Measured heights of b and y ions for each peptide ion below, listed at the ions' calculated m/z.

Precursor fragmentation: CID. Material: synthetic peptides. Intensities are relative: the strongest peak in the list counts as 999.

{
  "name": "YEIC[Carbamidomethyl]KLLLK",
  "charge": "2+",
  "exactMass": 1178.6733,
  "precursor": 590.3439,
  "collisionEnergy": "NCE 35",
  "mz": [260.197, 293.113, 347.665, 373.281, 387.749, 404.207, 406.197, 444.291, 460.749, 486.365, 508.812, 517.291, 566.228, 614.460, 694.323, 774.491, 807.407, 887.575, 920.491, 1016.617, 1033.575],
  "intensity": [112, 514, 1, 105, 58, 5, 65, 780, 381, 165, 229, 14, 45, 185, 42, 712, 143, 999, 323, 74, 365],
  "annotation": ["y2", "b2", "b5^2+", "y3", "y6^2+", "b6^2+", "b3", "y7^2+", "b7^2+", "y4", "y8^2+", "b8^2+", "b4", "y5", "b5", "y6", "b6", "y7", "b7", "y8", "b8"]
}

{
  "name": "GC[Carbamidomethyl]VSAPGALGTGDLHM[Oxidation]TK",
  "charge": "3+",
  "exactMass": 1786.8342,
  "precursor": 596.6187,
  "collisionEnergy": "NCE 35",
  "mz": [198.102, 218.059, 248.160, 317.128, 323.173, 395.196, 404.160, 409.197, 459.721, 475.197, 488.232, 532.255, 572.250, 580.292, 608.803, 645.339, 657.330, 692.848, 697.330, 700.308, 736.364, 785.898, 813.392, 817.387, 821.372, 865.914, 870.414, 918.435, 971.461, 975.456, 1028.483, 1088.541, 1143.510, 1159.578, 1216.599, 1384.689],
  "intensity": [3, 87, 1, 95, 5, 6, 21, 9, 1, 47, 12, 12, 7, 29, 4, 6, 314, 113, 9, 10, 999, 670, 7, 4, 8, 3, 2, 1, 2, 4, 1, 1, 2, 1, 1, 1],
  "annotation": ["y3^2+", "b2", "y2", "b3", "y5^2+", "y3", "b4", "y7^2+", "y8^2+", "b5", "y9^2+", "y4", "b6", "y11^2+", "y12^2+", "y5", "y13^2+", "y14^2+", "b15^2+", "b8", "y15^2+", "y16^2+", "b9", "y7", "b17^2+", "y17^2+", "b10", "y8", "b11", "y9", "b12", "y10", "b13", "y11", "y12", "y14"]
}

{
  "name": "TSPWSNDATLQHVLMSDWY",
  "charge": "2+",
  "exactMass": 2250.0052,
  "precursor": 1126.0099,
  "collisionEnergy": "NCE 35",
  "mz": [368.160, 472.219, 483.187, 559.251, 570.219, 646.311, 673.294, 696.834, 701.260, 719.341, 732.353, 775.884, 788.321, 789.867, 814.344, 841.404, 859.358, 890.404, 913.412, 942.433, 960.406, 983.444, 1035.473, 1050.471, 1073.490, 1075.486, 1178.530, 1201.548, 1291.614, 1338.607, 1392.662, 1437.676, 1463.699, 1550.760, 1578.726, 1681.800, 1692.769, 1768.832, 1779.801, 1883.859, 1965.880],
  "intensity": [76, 33, 31, 9, 100, 3, 34, 9, 176, 7, 24, 32, 55, 19, 108, 154, 46, 7, 44, 642, 60, 31, 999, 223, 85, 92, 161, 64, 197, 78, 218, 251, 190, 585, 83, 590, 112, 133, 184, 127, 22],
  "annotation": ["y2", "b4", "y3", "b5", "y4", "y10^2+", "b6", "y11^2+", "y5", "b13^2+", "y12^2+", "b14^2+", "b7", "y13^2+", "y6", "b15^2+", "b8", "y15^2+", "y7", "b17^2+", "b9", "y16^2+", "b18^2+", "y8", "b10", "y18^2+", "y9", "b11", "y10", "b12", "y11", "b13", "y12", "b14", "y13", "b15", "y14", "b16", "y15", "b17", "y16"]
}

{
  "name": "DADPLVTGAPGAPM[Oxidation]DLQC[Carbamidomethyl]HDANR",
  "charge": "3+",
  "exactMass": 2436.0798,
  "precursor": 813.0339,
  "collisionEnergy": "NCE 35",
  "mz": [238.117, 289.162, 302.098, 360.199, 399.151, 475.226, 512.235, 611.304, 612.285, 638.264, 686.790, 722.309, 769.373, 772.315, 799.346, 834.865, 840.410, 863.375, 900.374, 913.899, 937.463, 963.433, 981.938, 994.484, 1013.458, 1019.975, 1039.451, 1065.521, 1068.502, 1074.970, 1126.015, 1128.485, 1131.991, 1161.534, 1162.574, 1309.609, 1372.573, 1424.636, 1443.610, 1500.632, 1537.720, 1665.779],
  "intensity": [2, 1, 6, 6, 16, 5, 42, 272, 65, 12, 53, 35, 57, 18, 607, 65, 185, 479, 7, 999, 9, 206, 6, 10, 11, 40, 16, 20, 150, 9, 32, 2, 9, 4, 6, 2, 4, 3, 1, 1, 1, 1],
  "annotation": ["y4^2+", "y2", "b3", "y3", "b4", "y4", "b5", "b6", "y5", "y10^2+", "y11^2+", "y12^2+", "b8", "y6", "y14^2+", "y15^2+", "b9", "y16^2+", "y7", "y17^2+", "b10", "y18^2+", "b19^2+", "b11", "y8", "y19^2+", "b20^2+", "b12", "y20^2+", "b21^2+", "y21^2+", "y9", "b22^2+", "y22^2+", "b13", "b14", "y11", "b15", "y12", "y13", "b16", "b17"]
}